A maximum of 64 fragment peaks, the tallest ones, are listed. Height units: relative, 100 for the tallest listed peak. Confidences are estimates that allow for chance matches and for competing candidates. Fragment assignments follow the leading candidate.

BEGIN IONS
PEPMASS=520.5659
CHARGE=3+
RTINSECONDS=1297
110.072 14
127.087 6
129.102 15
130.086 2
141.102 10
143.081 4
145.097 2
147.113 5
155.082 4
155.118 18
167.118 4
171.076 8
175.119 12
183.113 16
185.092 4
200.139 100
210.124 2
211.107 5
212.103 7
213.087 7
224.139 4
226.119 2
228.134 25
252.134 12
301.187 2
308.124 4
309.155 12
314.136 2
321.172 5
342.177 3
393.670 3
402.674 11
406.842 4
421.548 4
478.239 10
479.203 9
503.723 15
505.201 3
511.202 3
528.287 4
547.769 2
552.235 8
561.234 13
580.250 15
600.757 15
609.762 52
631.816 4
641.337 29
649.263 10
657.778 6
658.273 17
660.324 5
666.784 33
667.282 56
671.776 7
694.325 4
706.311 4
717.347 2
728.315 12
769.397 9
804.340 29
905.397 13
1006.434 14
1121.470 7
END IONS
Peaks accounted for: 175.119 [y1 +R], 479.203 [y4 +GSC(+57.02)], 580.250 [y5 +T], 667.282 [y6 +S], 804.340 [y7 +H], 402.674 [y7^2], 905.397 [y8 +T], 1006.434 [y9 +T], 503.723 [y9^2], 1121.470 [y10 +N(+0.98)], 561.234 [y10^2], 609.762 [y11^2 +P], 406.842 [y11^3], 666.784 [y12^2 +N], 228.134 [b2 +NI], 342.177 [b3 +N], 393.670 [y7-H2O^2], 552.235 [y10-H2O^2], 600.757 [y11-H2O^2], 657.778 [y12-H2O^2], 658.273 [y12-NH3^2], 210.124 [b2-H2O], 211.107 [b2-NH3], 200.139 [a2], 185.092 [internal-PN(+0.98)-CO], 212.103 [internal-NP], 213.087 [internal-PN(+0.98)], 314.136 [internal-PN(+0.98)T], 110.072 [Imm-H]
Call: NINPN(+0.98)TTHSTGSC(+57.02)R
Estimated confidence: 99%
Precursor mass error: -2.3 ppm
From protein: Lysosome-associated membrane glycoprotein 2 (LAMP2, P13473)
Position in protein: 253-266
Organism: Homo sapiens
Order taken from the database: N1-I2, G11-C13

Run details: Derived from Homo sapiens. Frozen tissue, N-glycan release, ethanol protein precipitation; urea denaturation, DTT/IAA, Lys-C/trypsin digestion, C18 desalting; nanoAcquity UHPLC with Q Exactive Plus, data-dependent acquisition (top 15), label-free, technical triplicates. Conditions of this sample: material: lung tissue; clinical group: adjacent non-malignant lung tissue; method: nanoLC-MS/MS, Q Exactive Plus, data-dependent, label-free. Fragmentation | HCD.